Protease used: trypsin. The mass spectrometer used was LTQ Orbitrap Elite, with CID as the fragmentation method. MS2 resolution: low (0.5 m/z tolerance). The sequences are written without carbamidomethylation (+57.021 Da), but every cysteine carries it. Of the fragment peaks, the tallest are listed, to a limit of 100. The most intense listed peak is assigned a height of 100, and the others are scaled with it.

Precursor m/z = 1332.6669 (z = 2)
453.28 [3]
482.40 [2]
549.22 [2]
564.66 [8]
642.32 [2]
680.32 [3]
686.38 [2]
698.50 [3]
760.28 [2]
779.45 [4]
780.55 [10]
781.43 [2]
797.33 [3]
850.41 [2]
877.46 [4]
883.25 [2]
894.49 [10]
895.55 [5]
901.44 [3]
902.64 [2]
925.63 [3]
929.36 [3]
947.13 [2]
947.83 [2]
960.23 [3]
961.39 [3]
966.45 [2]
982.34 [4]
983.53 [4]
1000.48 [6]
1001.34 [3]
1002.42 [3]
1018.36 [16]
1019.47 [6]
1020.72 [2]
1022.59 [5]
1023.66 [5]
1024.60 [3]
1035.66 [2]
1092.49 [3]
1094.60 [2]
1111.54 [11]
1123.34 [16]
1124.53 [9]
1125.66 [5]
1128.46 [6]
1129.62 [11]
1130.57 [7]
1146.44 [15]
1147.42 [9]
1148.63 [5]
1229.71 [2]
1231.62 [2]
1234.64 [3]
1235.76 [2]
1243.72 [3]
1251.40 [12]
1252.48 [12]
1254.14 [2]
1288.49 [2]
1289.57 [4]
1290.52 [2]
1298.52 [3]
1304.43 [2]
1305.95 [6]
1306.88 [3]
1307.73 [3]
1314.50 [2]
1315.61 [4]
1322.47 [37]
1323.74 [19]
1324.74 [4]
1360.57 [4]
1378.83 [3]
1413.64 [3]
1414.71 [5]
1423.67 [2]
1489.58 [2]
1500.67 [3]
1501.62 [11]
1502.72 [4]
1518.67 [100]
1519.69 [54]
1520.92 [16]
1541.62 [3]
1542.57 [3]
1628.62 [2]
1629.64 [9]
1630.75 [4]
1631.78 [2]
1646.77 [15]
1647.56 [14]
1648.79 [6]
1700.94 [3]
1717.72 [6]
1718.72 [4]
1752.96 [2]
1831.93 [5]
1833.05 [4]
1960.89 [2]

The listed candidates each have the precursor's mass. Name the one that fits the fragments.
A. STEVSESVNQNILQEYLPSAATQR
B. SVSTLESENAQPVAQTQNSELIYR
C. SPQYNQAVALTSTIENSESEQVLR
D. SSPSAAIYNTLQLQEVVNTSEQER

Pick B, SVSTLESENAQPVAQTQNSELIYR. How many b and y ions match? 4 for A, 21 for B, 5 for C and 2 for D.

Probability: 99%
Assigned peaks: y6 = 780.55, y7 +N = 894.49, y8 +Q = 1022.59, y9 +T = 1123.34, y10 +Q = 1251.40, y11 +A = 1322.47, y13 +PV = 1518.67, y14 +Q = 1646.77, y15 +A = 1717.72, y16 +N = 1831.93, y17 +E = 1960.89, b10 = 1018.36, b11 +Q = 1146.44, b14 +PVA = 1413.64, b15 +Q = 1541.62, y13-H2O = 1500.67, y13-NH3 = 1501.62, y14-NH3 = 1629.64, b7-H2O = 686.38, b9-H2O = 929.36, b10-H2O = 1000.48, b11-H2O = 1128.46, b11-NH3 = 1129.62, precursor-H2O(2+) = 1323.74, y6 13C = 781.43, y7 13C = 895.55, b10 13C = 1019.47, y9 13C = 1124.53, b11-NH3 13C = 1130.57, b11 13C = 1147.42, y10 13C = 1252.48, y13-NH3 13C = 1502.72, y13 13C = 1519.69, b15 13C = 1542.57, y14-NH3 13C = 1630.75, y15 13C = 1718.72, y16 13C = 1833.05